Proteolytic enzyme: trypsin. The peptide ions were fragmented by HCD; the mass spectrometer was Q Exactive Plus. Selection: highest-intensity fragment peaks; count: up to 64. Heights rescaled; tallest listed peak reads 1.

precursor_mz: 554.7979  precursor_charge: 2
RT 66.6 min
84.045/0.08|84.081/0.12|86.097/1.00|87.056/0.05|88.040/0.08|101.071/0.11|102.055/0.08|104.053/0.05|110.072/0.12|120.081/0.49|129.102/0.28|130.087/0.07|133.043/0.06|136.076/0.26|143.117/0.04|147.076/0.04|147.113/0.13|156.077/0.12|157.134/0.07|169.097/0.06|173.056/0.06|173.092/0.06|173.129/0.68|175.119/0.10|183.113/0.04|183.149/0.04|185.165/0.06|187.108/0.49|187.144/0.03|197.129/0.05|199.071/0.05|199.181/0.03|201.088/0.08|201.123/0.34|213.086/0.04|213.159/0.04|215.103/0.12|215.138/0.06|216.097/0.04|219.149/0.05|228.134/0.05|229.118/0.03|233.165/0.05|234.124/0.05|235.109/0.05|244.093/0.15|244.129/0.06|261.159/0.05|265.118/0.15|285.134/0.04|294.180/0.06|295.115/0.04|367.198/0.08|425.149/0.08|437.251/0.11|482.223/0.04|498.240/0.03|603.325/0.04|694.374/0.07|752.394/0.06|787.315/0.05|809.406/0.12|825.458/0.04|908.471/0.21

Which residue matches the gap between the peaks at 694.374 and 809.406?
The distance between the peaks is 115.032, which fits the residue mass of aspartate (D), 115.027.

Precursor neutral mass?
Evaluating 2 × (m/z − 1.00728) gives 1107.581 Da.

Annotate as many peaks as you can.
147.113 y1, 367.198 y3, 482.223 y4, 694.374 y6, 809.406 y7, 908.471 y8, 201.123 b2, 129.102 y1-H2O, 130.087 y1-NH3, 183.113 b2-H2O, 173.129 a2, 173.056 internal DG, 185.165 internal LV-CO, 187.108 internal VD-CO, 213.159 internal LV, 215.103 internal VD, 229.118 internal DL, 84.081 immonium K-NH3, 86.097 immonium L/I, 88.040 immonium D, 136.076 immonium Y

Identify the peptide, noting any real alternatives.
TVVDLVDGYK
Conf.: 99%
Could also be: none

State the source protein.
Uncharacterized protein (GL50803_0017408, D3KGL3, Giardia intestinalis), residues 184 to 193.

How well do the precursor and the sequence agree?
By calculation the m/z is 554.7979, which means an error of +0.1 ppm.

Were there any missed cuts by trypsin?
Zero missed sites.

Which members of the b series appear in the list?
b2.